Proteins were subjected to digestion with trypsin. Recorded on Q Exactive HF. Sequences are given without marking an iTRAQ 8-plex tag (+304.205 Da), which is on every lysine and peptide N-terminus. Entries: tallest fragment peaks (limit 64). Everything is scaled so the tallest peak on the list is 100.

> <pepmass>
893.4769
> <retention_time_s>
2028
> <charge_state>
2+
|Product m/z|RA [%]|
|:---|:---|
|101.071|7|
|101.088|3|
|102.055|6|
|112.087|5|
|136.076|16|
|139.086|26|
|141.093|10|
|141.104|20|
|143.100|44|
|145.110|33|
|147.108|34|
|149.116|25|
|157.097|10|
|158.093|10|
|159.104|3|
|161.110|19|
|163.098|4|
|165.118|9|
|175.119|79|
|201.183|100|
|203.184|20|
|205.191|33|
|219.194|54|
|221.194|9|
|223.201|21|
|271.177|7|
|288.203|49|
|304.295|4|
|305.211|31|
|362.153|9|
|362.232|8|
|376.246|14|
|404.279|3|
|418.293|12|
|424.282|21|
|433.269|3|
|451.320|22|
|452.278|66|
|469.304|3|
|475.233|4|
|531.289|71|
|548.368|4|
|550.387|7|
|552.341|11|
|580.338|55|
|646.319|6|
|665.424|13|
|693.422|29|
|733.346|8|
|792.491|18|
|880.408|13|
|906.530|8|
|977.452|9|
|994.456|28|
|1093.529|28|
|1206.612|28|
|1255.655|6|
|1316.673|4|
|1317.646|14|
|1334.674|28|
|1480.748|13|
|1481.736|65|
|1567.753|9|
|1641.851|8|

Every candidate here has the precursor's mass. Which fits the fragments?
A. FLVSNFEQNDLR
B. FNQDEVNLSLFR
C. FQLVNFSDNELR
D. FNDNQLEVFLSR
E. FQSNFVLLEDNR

C, namely FQLVNFSDNELR.

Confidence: confident, 99%
Annotated peaks:
m/z 101.071: imm. Q
m/z 102.055: imm. E
m/z 112.087: imm. R-NH3
m/z 158.093: y(1)-NH3
m/z 175.119: y(1)
m/z 271.177: y(2)-NH3
m/z 288.203: y(2)
m/z 305.211: whole tag
m/z 424.282: a(1)
m/z 452.278: b(1)
m/z 531.289: y(4)
m/z 552.341: a(2)
m/z 580.338: b(2)
m/z 646.319: y(5)
m/z 665.424: a(3)
m/z 693.422: b(3)
m/z 733.346: y(6)
m/z 792.491: b(4)
m/z 880.408: y(7)
m/z 906.530: b(5)
m/z 994.456: y(8)
m/z 1093.529: y(9)
m/z 1206.612: y(10)
m/z 1255.655: b(8)
m/z 1316.673: y(11)-H2O
m/z 1317.646: y(11)-NH3
m/z 1334.674: y(11)
m/z 1480.748: b(10)-H2O
m/z 1481.736: b(10)-NH3